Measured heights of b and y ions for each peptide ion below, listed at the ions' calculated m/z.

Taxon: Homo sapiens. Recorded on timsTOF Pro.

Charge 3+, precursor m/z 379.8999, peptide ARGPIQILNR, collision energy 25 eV
BEGIN PEAKS
Masse 289.162, Int. 47 y2
Masse 382.220, Int. 18 b4
Masse 402.246, Int. 100 y3
Masse 495.304, Int. 43 b5
Masse 515.330, Int. 43 y4
Masse 623.362, Int. 18 b6
Masse 643.389, Int. 33 y5
Masse 756.473, Int. 17 y6
END PEAKS

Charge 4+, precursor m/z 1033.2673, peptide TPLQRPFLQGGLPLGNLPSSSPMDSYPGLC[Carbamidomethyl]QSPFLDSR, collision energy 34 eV
BEGIN PEAKS
Masse 262.151, Int. 43 y2
Masse 367.695, Int. 93 y6(2+)
Masse 377.178, Int. 45 y3
Masse 440.250, Int. 49 b4
Masse 475.241, Int. 97 y8(2+)
Masse 490.262, Int. 44 y4
Masse 555.256, Int. 42 y9(2+)
Masse 596.352, Int. 75 b5
Masse 598.333, Int. 78 b11(2+)
Masse 611.798, Int. 14 y10(2+)
Masse 654.875, Int. 74 b12(2+)
Masse 688.835, Int. 84 y12(2+)
Masse 703.401, Int. 61 b13(2+)
Masse 734.383, Int. 69 y6
Masse 759.943, Int. 62 b14(2+)
Masse 770.367, Int. 80 y13(2+)
Masse 788.454, Int. 65 b15(2+)
Masse 821.415, Int. 7 y7
Masse 845.475, Int. 64 b16(2+)
Masse 902.017, Int. 68 b17(2+)
Masse 949.474, Int. 36 y8
Masse 950.544, Int. 100 b18(2+)
Masse 985.443, Int. 61 y17(2+)
Masse 994.060, Int. 43 b19(2+)
Masse 1037.576, Int. 49 b20(2+)
Masse 1081.092, Int. 45 b21(2+)
Masse 1081.615, Int. 47 b9
Masse 1109.504, Int. 36 y9
Masse 1164.517, Int. 62 y21(2+)
Masse 1221.059, Int. 85 y22(2+)
Masse 1279.610, Int. 32 y11
Masse 1296.168, Int. 55 b25(2+)
Masse 1308.742, Int. 22 b12
Masse 1376.663, Int. 26 y12
Masse 1377.700, Int. 35 b26(2+)
END PEAKS

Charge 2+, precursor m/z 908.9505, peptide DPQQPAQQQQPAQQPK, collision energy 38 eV
BEGIN PEAKS
Masse 244.166, Int. 65 y2
Masse 341.146, Int. 65 b3
Masse 469.204, Int. 100 b4
Masse 500.283, Int. 39 y4
Masse 637.294, Int. 28 b6
Masse 668.373, Int. 41 y6
Masse 765.353, Int. 41 b7
Masse 796.431, Int. 40 y7
Masse 893.411, Int. 5 b8
Masse 924.490, Int. 10 y8
Masse 1052.548, Int. 47 y9
Masse 1149.528, Int. 24 b10
Masse 1180.607, Int. 23 y10
Masse 1251.644, Int. 5 y11
Masse 1348.697, Int. 25 y12
Masse 1445.677, Int. 27 b13
Masse 1476.755, Int. 6 y13
END PEAKS

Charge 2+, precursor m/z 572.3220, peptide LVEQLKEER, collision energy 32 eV
BEGIN PEAKS
Masse 213.160, Int. 87 b2
Masse 304.162, Int. 100 y2
Masse 433.204, Int. 67 y3
Masse 470.261, Int. 68 b4
Masse 561.299, Int. 69 y4
Masse 674.383, Int. 56 y5
Masse 802.442, Int. 65 y6
Masse 840.483, Int. 38 b7
Masse 931.484, Int. 83 y7
Masse 969.525, Int. 53 b8
Masse 1030.553, Int. 23 y8
END PEAKS

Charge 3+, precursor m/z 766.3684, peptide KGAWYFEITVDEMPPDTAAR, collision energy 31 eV
BEGIN PEAKS
Masse 315.664, Int. 28 y6(2+)
Masse 317.193, Int. 33 y3
Masse 364.190, Int. 100 y7(2+)
Masse 418.241, Int. 22 y4
Masse 429.711, Int. 41 y8(2+)
Masse 441.711, Int. 49 b7(2+)
Masse 443.240, Int. 13 b4
Masse 533.268, Int. 26 y5
Masse 548.777, Int. 30 b9(2+)
Masse 598.311, Int. 10 b10(2+)
Masse 606.303, Int. 17 b5
Masse 630.321, Int. 58 y6
Masse 655.824, Int. 35 b11(2+)
Masse 720.346, Int. 27 b12(2+)
Masse 727.373, Int. 98 y7
Masse 753.372, Int. 9 b6
Masse 772.867, Int. 16 y14(2+)
Masse 785.866, Int. 18 b13(2+)
Masse 834.392, Int. 25 b14(2+)
Masse 858.414, Int. 18 y8
Masse 882.414, Int. 29 b7
Masse 987.456, Int. 21 y9
Masse 995.499, Int. 20 b8
Masse 1096.546, Int. 11 b9
Masse 1102.483, Int. 15 y10
Masse 1195.615, Int. 14 b10
Masse 1310.642, Int. 13 b11
Masse 1439.684, Int. 7 b12
END PEAKS

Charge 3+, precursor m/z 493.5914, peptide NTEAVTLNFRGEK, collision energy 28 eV
BEGIN PEAKS
Masse 345.140, Int. 49 b3
Masse 432.240, Int. 46 y7(2+)
Masse 482.764, Int. 37 y8(2+)
Masse 489.278, Int. 18 y4
Masse 515.246, Int. 23 b5
Masse 532.298, Int. 100 y9(2+)
Masse 567.817, Int. 29 y10(2+)
Masse 632.338, Int. 27 y11(2+)
Masse 636.346, Int. 29 y5
Masse 666.831, Int. 46 b12(2+)
Masse 682.862, Int. 41 y12(2+)
Masse 750.389, Int. 39 y6
Masse 863.473, Int. 33 y7
Masse 964.521, Int. 29 y8
Masse 1063.589, Int. 16 y9
Masse 1134.627, Int. 25 y10
END PEAKS

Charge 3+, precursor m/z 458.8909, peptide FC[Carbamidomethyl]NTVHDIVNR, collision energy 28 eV
BEGIN PEAKS
Masse 289.162, Int. 30 y2
Masse 308.106, Int. 56 b2
Masse 377.204, Int. 59 y6(2+)
Masse 388.230, Int. 41 y3
Masse 426.738, Int. 45 y7(2+)
Masse 477.262, Int. 80 y8(2+)
Masse 501.314, Int. 100 y4
Masse 523.197, Int. 9 b4
Masse 534.283, Int. 42 y9(2+)
Masse 614.299, Int. 42 y10(2+)
Masse 616.341, Int. 66 y5
Masse 622.265, Int. 21 b5
Masse 753.400, Int. 77 y6
Masse 852.469, Int. 19 y7
Masse 953.516, Int. 25 y8
END PEAKS

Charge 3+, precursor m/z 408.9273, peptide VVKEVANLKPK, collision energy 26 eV
BEGIN PEAKS
Masse 456.282, Int. 85 b4
Masse 485.345, Int. 73 y4
Masse 513.819, Int. 100 y9(2+)
Masse 555.350, Int. 52 b5
Masse 563.353, Int. 74 y10(2+)
Masse 599.388, Int. 24 y5
Masse 626.387, Int. 55 b6
Masse 670.425, Int. 91 y6
Masse 769.493, Int. 57 y7
Masse 898.536, Int. 12 y8
END PEAKS

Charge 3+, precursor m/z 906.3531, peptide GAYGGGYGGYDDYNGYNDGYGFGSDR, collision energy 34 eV
BEGIN PEAKS
Masse 292.129, Int. 5 b3
Masse 319.648, Int. 66 y6(2+)
Masse 349.151, Int. 39 b4
Masse 377.178, Int. 48 y3
Masse 401.180, Int. 38 y7(2+)
Masse 406.172, Int. 67 b5
Masse 429.691, Int. 64 y8(2+)
Masse 434.199, Int. 78 y4
Masse 463.194, Int. 51 b6
Masse 544.226, Int. 62 y10(2+)
Masse 581.268, Int. 34 y5
Masse 625.757, Int. 100 y11(2+)
Masse 626.257, Int. 42 b7
Masse 638.289, Int. 100 y6
Masse 654.268, Int. 71 y12(2+)
Masse 683.278, Int. 71 b8
Masse 711.289, Int. 54 y13(2+)
Masse 740.300, Int. 30 b9
Masse 792.821, Int. 49 y14(2+)
Masse 801.353, Int. 44 y7
Masse 858.374, Int. 94 y8
Masse 903.363, Int. 21 b10
Masse 973.401, Int. 65 y9
Masse 1017.890, Int. 6 y18(2+)
Masse 1018.390, Int. 23 b11
Masse 1046.401, Int. 53 y19(2+)
Masse 1087.444, Int. 47 y10
Masse 1133.417, Int. 20 b12
Masse 1213.465, Int. 30 y23(2+)
Masse 1250.507, Int. 25 y11
Masse 1296.480, Int. 36 b13
Masse 1307.529, Int. 31 y12
Masse 1410.523, Int. 6 b14
Masse 1467.545, Int. 34 b15
END PEAKS

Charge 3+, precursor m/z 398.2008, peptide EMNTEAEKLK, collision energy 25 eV
BEGIN PEAKS
Masse 260.197, Int. 49 y2
Masse 388.292, Int. 41 y3
Masse 409.735, Int. 100 y7(2+)
Masse 517.334, Int. 32 y4
Masse 532.276, Int. 44 y9(2+)
Masse 588.372, Int. 65 y5
Masse 605.224, Int. 41 b5
Masse 717.414, Int. 70 y6
END PEAKS

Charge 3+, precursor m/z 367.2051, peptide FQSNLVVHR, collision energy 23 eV
BEGIN PEAKS
Masse 276.134, Int. 33 b2
Masse 312.178, Int. 46 y2
Masse 363.166, Int. 60 b3
Masse 369.224, Int. 100 y6(2+)
Masse 411.246, Int. 40 y3
Masse 476.770, Int. 50 y8(2+)
Masse 477.209, Int. 61 b4
Masse 510.315, Int. 74 y4
Masse 590.293, Int. 56 b5
Masse 623.399, Int. 34 y5
Masse 824.474, Int. 47 y7
END PEAKS

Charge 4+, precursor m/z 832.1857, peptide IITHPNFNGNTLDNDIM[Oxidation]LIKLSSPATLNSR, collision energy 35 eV
BEGIN PEAKS
Masse 331.185, Int. 24 y6(2+)
Masse 423.227, Int. 100 y8(2+)
Masse 605.304, Int. 76 b11(2+)
Masse 661.363, Int. 56 y6
Masse 719.360, Int. 52 b13(2+)
Masse 758.416, Int. 53 y7
Masse 823.446, Int. 42 b7
Masse 830.477, Int. 46 y15(2+)
Masse 845.448, Int. 58 y8
Masse 932.480, Int. 46 y9
Masse 945.012, Int. 22 y17(2+)
Masse 994.510, Int. 43 b9
Masse 1002.525, Int. 82 y18(2+)
Masse 1045.564, Int. 86 y10
Masse 1108.553, Int. 17 b10
Masse 1209.601, Int. 25 b11
Masse 1322.685, Int. 38 b12
END PEAKS

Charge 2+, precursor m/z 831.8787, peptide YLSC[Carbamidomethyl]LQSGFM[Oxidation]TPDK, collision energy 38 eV
BEGIN PEAKS
Masse 262.140, Int. 58 y2
Masse 277.155, Int. 47 b2
Masse 359.193, Int. 41 y3
Masse 364.187, Int. 41 b3
Masse 460.240, Int. 51 y4
Masse 524.217, Int. 100 b4
Masse 607.276, Int. 36 y5
Masse 637.301, Int. 6 b5
Masse 754.344, Int. 27 y6
Masse 811.365, Int. 41 y7
Masse 898.398, Int. 49 y8
Masse 1026.456, Int. 7 y9
Masse 1139.540, Int. 54 y10
Masse 1386.603, Int. 24 y12
END PEAKS

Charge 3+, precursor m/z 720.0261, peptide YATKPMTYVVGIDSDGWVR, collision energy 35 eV
BEGIN PEAKS
Masse 336.155, Int. 87 b3
Masse 397.199, Int. 58 b7(2+)
Masse 460.267, Int. 50 y3
Masse 517.288, Int. 100 y4
Masse 552.278, Int. 79 y10(2+)
Masse 632.315, Int. 51 y5
Masse 683.344, Int. 68 y12(2+)
Masse 692.344, Int. 76 b6
Masse 719.347, Int. 20 y6
Masse 720.366, Int. 95 b13(2+)
Masse 793.391, Int. 69 b7
Masse 834.374, Int. 69 y7
Masse 947.458, Int. 55 y8
Masse 956.455, Int. 44 b8
Masse 1004.480, Int. 52 y9
Masse 1055.523, Int. 50 b9
Masse 1103.548, Int. 39 y10
END PEAKS